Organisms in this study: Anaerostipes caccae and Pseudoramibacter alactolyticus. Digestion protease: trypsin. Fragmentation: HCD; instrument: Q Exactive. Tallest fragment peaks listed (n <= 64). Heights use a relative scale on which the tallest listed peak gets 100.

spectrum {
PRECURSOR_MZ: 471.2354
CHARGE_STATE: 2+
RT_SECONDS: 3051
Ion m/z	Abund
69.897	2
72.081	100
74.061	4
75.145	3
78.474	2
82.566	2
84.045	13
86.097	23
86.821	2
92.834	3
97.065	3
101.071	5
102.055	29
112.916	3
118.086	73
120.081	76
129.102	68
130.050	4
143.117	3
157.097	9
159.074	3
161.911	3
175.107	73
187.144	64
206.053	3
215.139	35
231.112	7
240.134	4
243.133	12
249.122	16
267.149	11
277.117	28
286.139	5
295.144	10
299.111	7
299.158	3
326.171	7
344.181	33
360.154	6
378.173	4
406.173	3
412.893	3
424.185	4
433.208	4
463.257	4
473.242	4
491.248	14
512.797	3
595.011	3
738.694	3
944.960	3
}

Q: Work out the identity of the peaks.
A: 118.086 (y(1) +V); 175.107 (y(2) +G); 215.139 (b(2) +TI); 344.181 (b(3) +E); 491.248 (b(4) +F); 157.097 (y(2)-H2O); 286.139 (y(3)-H2O); 433.208 (y(4)-H2O); 326.171 (b(3)-H2O); 473.242 (b(4)-H2O); 74.061 (a(1)); 187.144 (a(2)); 463.257 (a(4)); 243.133 (int(IE)); 249.122 (int(EF-CO)); 267.149 (int(FF-CO)); 277.117 (int(EF)); 295.144 (int(FF)); 406.173 (int(EFF-H2O)); 424.185 (int(EFF)); 72.081 (Imm-V); 84.045 (Imm-E-H2O); 86.097 (Imm-L/I); 102.055 (Imm-E); 120.081 (Imm-F)

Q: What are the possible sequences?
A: TIEFFEGV
Conf.: 98%

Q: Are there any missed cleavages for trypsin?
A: None were missed.

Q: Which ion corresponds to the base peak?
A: m/z 72.081, ion Imm-V, the immonium ion of valine.

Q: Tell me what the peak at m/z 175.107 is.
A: The m/z 175.107 peak is y(2), meaning the last 2 residues (GV), charge 1+.

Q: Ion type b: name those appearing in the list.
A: b2, b3 and b4.